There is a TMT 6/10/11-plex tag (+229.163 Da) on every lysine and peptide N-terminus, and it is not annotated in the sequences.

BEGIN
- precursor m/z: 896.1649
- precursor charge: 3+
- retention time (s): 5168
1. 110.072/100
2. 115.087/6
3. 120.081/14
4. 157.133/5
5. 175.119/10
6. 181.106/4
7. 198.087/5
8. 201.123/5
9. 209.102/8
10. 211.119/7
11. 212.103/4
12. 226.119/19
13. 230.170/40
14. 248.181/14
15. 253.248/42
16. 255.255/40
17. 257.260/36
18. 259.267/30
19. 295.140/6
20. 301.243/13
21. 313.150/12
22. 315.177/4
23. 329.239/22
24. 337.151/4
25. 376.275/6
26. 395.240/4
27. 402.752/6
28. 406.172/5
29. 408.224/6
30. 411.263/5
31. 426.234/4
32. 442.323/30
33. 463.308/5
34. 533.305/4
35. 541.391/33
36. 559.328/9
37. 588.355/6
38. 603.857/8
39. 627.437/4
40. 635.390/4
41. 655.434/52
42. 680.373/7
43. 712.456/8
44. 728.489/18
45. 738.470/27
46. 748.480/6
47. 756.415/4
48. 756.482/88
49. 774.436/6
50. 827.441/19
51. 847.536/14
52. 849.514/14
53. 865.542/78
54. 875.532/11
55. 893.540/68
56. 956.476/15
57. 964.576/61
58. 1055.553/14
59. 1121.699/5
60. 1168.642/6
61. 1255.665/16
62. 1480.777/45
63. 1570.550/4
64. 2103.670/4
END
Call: VIVNTHAIEPQSLVEFFGTLSR
Certainty: 99%
Formula: C120[13C]4H197N30[15N]O35
Theoretical neutral mass: 2685.4693 Da
Mass error: +1.3 ppm
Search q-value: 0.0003
Stretches of unproven order: I8-E9, P10-Q11, G18-S21
Ions assigned: 110.072 (imm. H), 120.081 (imm. F), 175.119 (y1), 201.123 (int. SL), 209.102 (int. HA), 226.119 (int. PQ), 230.170 (whole tag), 295.140 (int. PQS-18), 301.243 (a1), 313.150 (int. PQS), 329.239 (b1), 426.234 (int. PQSL), 442.323 (b2), 533.305 (y5), 541.391 (b3), 603.857 (b9^2), 627.437 (a4), 655.434 (b4), 680.373 (y6), 728.489 (a5), 738.470 (b5-18), 756.482 (b5), 827.441 (y7), 865.542 (a6), 875.532 (b6-18), 893.540 (b6), 956.476 (y8), 964.576 (b7), 1055.553 (y9), 1168.642 (y10), 1255.665 (y11), 1480.777 (y13)

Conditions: Taxon: Lathyrus oleraceus subsp. oleraceus. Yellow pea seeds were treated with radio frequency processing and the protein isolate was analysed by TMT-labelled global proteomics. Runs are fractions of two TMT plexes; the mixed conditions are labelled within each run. Recorded for this sample: material: seed protein isolate. For digestion, trypsin was used. Tandem mass spectra were obtained on Q Exactive.